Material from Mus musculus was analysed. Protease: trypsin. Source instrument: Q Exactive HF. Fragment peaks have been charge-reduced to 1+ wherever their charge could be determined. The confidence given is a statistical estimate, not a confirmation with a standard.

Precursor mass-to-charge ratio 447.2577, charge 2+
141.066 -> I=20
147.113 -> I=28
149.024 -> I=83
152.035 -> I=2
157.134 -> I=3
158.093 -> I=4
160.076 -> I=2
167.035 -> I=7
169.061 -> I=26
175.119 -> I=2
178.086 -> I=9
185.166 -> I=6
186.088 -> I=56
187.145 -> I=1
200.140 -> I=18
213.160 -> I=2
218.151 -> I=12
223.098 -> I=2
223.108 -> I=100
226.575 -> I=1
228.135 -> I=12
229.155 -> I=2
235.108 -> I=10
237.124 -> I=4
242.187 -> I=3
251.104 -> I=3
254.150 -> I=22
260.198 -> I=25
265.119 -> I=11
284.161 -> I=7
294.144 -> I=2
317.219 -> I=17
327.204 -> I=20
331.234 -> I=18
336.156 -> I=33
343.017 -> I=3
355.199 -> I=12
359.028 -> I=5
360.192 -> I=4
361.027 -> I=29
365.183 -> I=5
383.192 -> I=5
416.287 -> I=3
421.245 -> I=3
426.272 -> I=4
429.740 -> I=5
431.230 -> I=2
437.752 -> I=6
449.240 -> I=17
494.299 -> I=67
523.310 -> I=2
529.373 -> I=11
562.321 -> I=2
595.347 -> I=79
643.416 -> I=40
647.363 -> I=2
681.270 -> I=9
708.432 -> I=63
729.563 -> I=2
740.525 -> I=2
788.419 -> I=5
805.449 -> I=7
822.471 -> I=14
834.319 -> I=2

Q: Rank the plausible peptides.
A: ANLTYAIK 0.99

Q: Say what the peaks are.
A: {"595.347": "y5", "494.299": "y4", "708.432": "y6", "186.088": "b2", "336.156": "internal-TYA", "147.113": "y1", "169.061": "b2-NH3", "260.198": "y2", "331.234": "y3", "200.140": "internal-NL-CO", "449.240": "internal-LTYA", "822.471": "y7", "228.135": "internal-NL", "265.119": "internal-TY", "235.108": "internal-YA", "805.449": "y7-NH3", "383.192": "b4-NH3", "158.093": "a2", "237.124": "internal-TY-CO", "242.187": "y2-H2O"}

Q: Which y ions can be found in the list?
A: y1, y2, y3, y4, y5, y6 and y7.

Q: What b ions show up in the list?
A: b2.

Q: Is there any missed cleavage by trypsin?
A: No missed cleavages.

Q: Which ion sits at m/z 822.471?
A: The ion y7 accounts for m/z 822.471: the last 7 residues (NLTYAIK), charge 1+.